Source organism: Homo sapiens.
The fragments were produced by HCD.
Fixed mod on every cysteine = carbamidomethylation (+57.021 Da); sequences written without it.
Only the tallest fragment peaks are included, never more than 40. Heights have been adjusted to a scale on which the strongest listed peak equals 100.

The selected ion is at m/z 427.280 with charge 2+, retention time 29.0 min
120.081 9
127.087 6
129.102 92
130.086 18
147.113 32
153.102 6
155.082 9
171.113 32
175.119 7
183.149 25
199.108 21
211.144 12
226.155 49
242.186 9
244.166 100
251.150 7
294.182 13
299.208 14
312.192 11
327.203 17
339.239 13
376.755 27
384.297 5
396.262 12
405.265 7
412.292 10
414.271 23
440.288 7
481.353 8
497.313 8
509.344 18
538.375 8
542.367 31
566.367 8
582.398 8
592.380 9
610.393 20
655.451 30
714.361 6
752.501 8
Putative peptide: TPLKGIPK
Probability correct: 0.99
Theoretical neutral mass: 852.5433 Da
Bonds covered: 7 of 7
From protein: Negative elongation factor A (NELFA, Q9H3P2)
Location: 212-219
Organism: Homo sapiens
Identified fragments:
120.081 9 unassigned
127.087 6 unassigned
129.102 92 y(1)-18
130.086 18 y(1)-17
147.113 32 y(1)
153.102 6 unassigned
155.082 9 unassigned
171.113 32 a(2)
175.119 7 unassigned
183.149 25 internal PL-28
199.108 21 b(2)
211.144 12 internal PL
226.155 49 y(2)-18
242.186 9 internal LK
244.166 100 y(2)
251.150 7 unassigned
294.182 13 b(3)-18
299.208 14 internal LKG
312.192 11 b(3)
327.203 17 unassigned
339.239 13 y(3)-18
376.755 27 y(7)^2
384.297 5 unassigned
396.262 12 y(4)-18
405.265 7 unassigned
412.292 10 a(4)
414.271 23 y(4)
440.288 7 b(4)
481.353 8 unassigned
497.313 8 b(5)
509.344 18 internal PLKGI
538.375 8 unassigned
542.367 31 y(5)
566.367 8 unassigned
582.398 8 a(6)
592.380 9 b(6)-18
610.393 20 b(6)
655.451 30 y(6)
714.361 6 unassigned
752.501 8 y(7)